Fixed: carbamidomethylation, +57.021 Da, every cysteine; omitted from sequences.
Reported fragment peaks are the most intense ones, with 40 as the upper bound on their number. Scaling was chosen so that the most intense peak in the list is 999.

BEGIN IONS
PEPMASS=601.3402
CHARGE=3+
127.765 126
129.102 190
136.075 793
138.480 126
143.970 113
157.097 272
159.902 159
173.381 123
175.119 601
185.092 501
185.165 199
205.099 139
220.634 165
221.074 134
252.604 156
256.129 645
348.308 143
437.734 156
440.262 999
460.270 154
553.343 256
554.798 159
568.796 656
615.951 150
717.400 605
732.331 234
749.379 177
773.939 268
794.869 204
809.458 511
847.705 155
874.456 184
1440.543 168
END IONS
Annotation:
| m/z | ion |
|---|---|
| 136.075 | Imm-Y |
| 157.097 | a2 |
| 175.119 | y1 |
| 185.092 | b2 |
| 220.634 | y4(2+) |
| 256.129 | b3 |
| 437.734 | b8(2+) |
| 440.262 | y4 |
| 553.343 | y5 |
| 568.796 | b10(2+) |
| 717.400 | y12(2+) |
| 773.939 | y13(2+) |
| 809.458 | y14(2+) |
| 874.456 | b8 |
Peptide call: (+27.99)-GVALHRPDVYLLPPAR
ID confidence: 85%
Mods: formylation on the N-terminus
Calculated mass: 1800.9999 Da
Share of listed intensity explained: 69%
Cleavages seen: 8 of 15

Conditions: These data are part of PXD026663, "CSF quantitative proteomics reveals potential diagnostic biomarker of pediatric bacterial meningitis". Species: Homo sapiens. Recorded for this sample: material: cerebrospinal fluid. The protease used was trypsin. For these measurements the instrument was Q Exactive. Where isotope peaks gave a fragment's charge, it was converted to its singly charged m/z.